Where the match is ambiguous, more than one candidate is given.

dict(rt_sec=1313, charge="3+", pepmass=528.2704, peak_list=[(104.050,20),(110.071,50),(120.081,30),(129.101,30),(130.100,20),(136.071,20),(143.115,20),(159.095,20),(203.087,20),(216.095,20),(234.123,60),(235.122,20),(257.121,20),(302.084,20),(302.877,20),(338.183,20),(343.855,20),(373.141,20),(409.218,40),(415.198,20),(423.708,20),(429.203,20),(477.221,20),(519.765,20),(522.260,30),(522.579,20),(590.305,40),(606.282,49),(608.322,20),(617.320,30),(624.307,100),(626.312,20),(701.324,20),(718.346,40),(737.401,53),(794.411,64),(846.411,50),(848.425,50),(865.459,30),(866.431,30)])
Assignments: 338.183 y2 +YR, 409.218 y3 +A, 624.307 y5 +NT, 737.401 y6 +L, 794.411 y7 +G, 865.459 y8 +A, 590.305 b5, 718.346 b6 +Q, 846.411 b8 +AG, 848.425 y8-17, 701.324 b6-17, 234.123 a2, 522.260 precursor-18^3+, 120.081 Imm-F
Possible sequences:
1. NFTNIQAGLNTAYR [99%]
Calculated monoisotopic mass: 1581.7900 Da
Intensity explained: 51%
Cleavages seen: 7 of 13
Observed mass: 1581.789 Da

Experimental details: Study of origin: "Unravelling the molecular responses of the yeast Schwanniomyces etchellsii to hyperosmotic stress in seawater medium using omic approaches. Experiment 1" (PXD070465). Experimental condition: organism: Schwanniomyces etchellsii; strain: CECT 11406; material: yeast cells. Proteins were subjected to digestion with trypsin. The instrument used was TripleTOF 6600+.